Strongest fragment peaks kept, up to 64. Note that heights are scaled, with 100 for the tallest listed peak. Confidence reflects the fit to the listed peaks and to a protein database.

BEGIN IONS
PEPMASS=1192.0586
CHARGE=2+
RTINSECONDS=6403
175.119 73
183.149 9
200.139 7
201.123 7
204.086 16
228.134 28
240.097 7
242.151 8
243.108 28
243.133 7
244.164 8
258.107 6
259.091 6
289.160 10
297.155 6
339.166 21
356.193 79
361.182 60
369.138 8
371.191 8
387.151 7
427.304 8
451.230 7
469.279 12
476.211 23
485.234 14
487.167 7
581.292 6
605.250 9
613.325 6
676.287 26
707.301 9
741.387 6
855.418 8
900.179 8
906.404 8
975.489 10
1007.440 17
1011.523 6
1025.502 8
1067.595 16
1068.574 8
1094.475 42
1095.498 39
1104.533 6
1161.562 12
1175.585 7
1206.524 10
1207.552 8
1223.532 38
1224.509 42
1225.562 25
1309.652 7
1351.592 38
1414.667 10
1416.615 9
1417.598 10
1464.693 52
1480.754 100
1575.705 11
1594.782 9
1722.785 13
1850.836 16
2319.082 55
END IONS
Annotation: 175.119 -> y1+ +R, 361.182 -> y3+ +AD, 476.211 -> y4+ +D, 605.250 -> y5+ +E, 676.287 -> y6+ +A, 228.134 -> b2+ +IN, 356.193 -> b3+ +Q, 469.279 -> b4+ +L, 855.418 -> b7+ +EEQ, 613.325 -> b10++ +LKE, 1007.440 -> y9-CH4SO+, 1094.475 -> y10-CH4SO+, 1464.693 -> y13-CH4SO+, 1850.836 -> y16-CH4SO+, 339.166 -> b3-NH3+, 581.292 -> b5-NH3+, 200.139 -> a2+, 369.138 -> int. EEQ-H2O, 371.191 -> int. QLE, 387.151 -> int. EEQ, 485.234 -> int. NQLE
What it could be:
* INQLEEQLKESTFM(ox)AEDADR (99%)
Modifications: oxidation on M14; Elemental formula: C99H159N27O39S; Intensity explained: 44%; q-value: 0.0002; Precursor neutral mass: 2382.103 Da; Residues the ladder does not order: I1-N2, E5-Q7, L8-E10, S11-M14, A18-D19

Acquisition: Species sampled: Schistosoma mansoni. Recorded for this sample: material: male head; time: adult, 45 days after mouse infection; sex: male. Proteins were proteolysed with trypsin.